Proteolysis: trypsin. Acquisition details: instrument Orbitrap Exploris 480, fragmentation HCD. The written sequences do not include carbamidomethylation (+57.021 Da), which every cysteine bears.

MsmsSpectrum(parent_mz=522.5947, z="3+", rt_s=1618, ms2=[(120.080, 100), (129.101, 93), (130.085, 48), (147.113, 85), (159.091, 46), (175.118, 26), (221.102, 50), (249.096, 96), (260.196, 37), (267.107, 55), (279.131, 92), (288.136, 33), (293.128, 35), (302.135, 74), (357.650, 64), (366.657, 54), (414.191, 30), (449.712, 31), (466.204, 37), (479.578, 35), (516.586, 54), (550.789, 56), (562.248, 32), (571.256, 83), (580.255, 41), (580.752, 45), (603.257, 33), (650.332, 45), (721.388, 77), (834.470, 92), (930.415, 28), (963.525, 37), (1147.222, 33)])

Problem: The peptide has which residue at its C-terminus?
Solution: Residue: lysine (K).

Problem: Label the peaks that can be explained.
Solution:
147.113: y1+
260.196: y2+
721.388: y6+
834.470: y7+
963.525: y8+
550.789: y9++
650.332: y11++
479.578: y12+++
267.107: b2+
466.204: b4+
603.257: b5+
302.135: b5++
366.657: b6++
580.255: b10++
129.101: y1-H2O+
130.085: y1-NH3+
249.096: b2-H2O+
293.128: b5-H2O++
357.650: b6-H2O++
414.191: b7-H2O++
449.712: b8-H2O++
571.256: b10-H2O++
516.586: p-H2O+++
120.080: imm(F)
580.752: b10++ M+1

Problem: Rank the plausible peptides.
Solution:
1) EHAQHELAQDFLK	high, 99%